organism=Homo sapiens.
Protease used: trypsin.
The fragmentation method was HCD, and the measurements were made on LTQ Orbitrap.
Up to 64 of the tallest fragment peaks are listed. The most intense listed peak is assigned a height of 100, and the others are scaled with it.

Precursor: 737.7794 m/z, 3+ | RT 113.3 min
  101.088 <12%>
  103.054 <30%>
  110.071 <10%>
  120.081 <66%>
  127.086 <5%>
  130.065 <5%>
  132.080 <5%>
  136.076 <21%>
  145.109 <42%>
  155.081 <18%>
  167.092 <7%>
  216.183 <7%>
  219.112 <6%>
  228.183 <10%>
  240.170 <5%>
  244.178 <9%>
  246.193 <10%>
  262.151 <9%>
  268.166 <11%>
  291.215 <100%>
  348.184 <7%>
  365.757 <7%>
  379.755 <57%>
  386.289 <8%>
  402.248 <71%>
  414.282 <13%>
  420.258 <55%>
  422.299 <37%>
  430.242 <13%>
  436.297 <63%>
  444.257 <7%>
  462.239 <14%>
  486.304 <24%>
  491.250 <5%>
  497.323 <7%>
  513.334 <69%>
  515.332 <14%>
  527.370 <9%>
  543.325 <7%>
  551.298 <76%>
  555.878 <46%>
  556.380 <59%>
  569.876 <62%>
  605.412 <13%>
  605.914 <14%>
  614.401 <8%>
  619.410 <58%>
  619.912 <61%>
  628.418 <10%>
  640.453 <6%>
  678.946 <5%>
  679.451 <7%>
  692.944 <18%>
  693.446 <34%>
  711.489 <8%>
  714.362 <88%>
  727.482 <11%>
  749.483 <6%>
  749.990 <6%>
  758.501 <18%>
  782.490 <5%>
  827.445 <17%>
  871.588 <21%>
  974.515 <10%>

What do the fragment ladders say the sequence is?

The precursor at m/z 737.7794 with charge 3+ has a neutral mass of 2210.316 Da.

y series | from C-terminus | start H2O + H+ (19.018):
y1 291.215: +272.197 = K(+144.10)
y2 420.258: +129.043 = E
y3 551.298: +131.040 = M
y4 714.362: +163.064 = Y
y5 827.445: +113.083 = L/I
y6 974.515: +147.070 = F
The gap from the last y ion to the whole peptide (MH+) is 1236.81, which corresponds to a gap (residues unknown)

Start at 1.007 (a proton) and follow the b series from the N-terminus:
b1 244.178: +243.171 = V with the terminal +144.10
b3 486.304: +242.126 = a gap consistent with E + L/I
b4 758.501: +272.197 = K(+144.10)
b5 871.588: +113.087 = L/I

Given the precursor mass, the b ion at 871.588 and the y ion at 974.515 break bonds that are 366.23 apart: a gap (residues unknown)

Putting the steps together: (+144.10)-V<gap 242.126>K(+144.10)L<gap 366.23>FLYMEK(+144.10). This is not a full sequence. Read L as L or I.

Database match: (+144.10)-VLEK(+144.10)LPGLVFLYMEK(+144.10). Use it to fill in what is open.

242.126 = LE (calculated 242.127)
366.23 = PGLV (calculated 366.227)
Total: 2210.311 Da calculated, 2210.316 Da from the precursor.

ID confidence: near certain, 99%
What each peak is: imm F at 120.081, int. PG-CO at 127.086, imm Y at 136.076, tag ion at 145.109, int. PG at 155.081, a1 at 216.183, b1 at 244.178, int. LPG at 268.166, y1 at 291.215, b4^2+ at 379.755, int. K(+144.10)L at 386.289, y2-H2O at 402.248, y2 at 420.258, b5^2+ at 436.297, b3 at 486.304, int. LEK(+144.10)-H2O at 497.323, b7^2+ at 513.334, int. LEK(+144.10) at 515.332, y3 at 551.298, b8^2+ at 569.876, b9^2+ at 619.410, b9^2+ isotope at 619.912, int. LEK(+144.10)L at 628.418, b10^2+ at 692.944, y4 at 714.362, b11^2+ at 749.483, b11^2+ isotope at 749.990, b4 at 758.501, y5 at 827.445, b5 at 871.588, y6 at 974.515